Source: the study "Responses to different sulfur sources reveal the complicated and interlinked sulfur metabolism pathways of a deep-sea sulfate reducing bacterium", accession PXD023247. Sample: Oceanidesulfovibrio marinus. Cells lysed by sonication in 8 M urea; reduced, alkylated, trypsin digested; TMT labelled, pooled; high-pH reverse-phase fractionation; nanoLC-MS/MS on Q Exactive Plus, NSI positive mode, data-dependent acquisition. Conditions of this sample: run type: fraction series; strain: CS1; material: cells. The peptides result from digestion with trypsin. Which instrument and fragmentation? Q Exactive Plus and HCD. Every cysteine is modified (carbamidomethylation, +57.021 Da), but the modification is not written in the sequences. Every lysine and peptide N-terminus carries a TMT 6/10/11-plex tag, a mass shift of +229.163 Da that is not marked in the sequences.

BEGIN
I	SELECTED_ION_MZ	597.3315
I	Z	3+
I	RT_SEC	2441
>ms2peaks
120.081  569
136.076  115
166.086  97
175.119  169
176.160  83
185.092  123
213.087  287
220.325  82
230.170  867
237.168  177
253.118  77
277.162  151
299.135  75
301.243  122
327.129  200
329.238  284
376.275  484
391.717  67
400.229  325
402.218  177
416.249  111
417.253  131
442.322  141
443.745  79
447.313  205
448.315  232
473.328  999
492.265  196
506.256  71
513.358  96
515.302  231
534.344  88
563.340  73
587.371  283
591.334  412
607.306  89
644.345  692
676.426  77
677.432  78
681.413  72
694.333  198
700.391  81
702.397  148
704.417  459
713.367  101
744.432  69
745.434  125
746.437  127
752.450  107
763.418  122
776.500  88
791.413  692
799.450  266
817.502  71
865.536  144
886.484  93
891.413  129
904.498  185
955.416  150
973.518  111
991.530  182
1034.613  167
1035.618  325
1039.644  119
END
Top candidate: GDIEFLSPDNPK
Conf.: 0.99
Not ruled out: none close
Elemental formula: C75[13C]8H130N16[15N]2O25
Share of listed intensity explained: 56%
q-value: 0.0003
Taxon: Oceanidesulfovibrio marinus
Residues the ladder does not order: G1-D2
Annotated peaks: 376.275: y1 | 473.328: y2 | 237.168: y2²⁺ | 587.371: y3 | 702.397: y4 | 799.450: y5 | 400.229: y5²⁺ | 886.484: y6 | 443.745: y6²⁺ | 402.218: b2 | 515.302: b3 | 644.345: b4 | 791.413: b5 | 904.498: b6 | 991.530: b7 | 391.717: y5-NH3²⁺ | 973.518: b7-H2O | 763.418: a5 | 185.092: internal-SP | 213.087: internal-PD | 327.129: internal-PDN | 120.081: imm. F | 230.170: cleaved tag
Looks chimeric with: VLAFGTK (2+, m/z 597.39): 442.322: b2 | 513.358: b3 | 534.344: y3 | 681.413: y4 | 752.450: y5 | 865.536: y6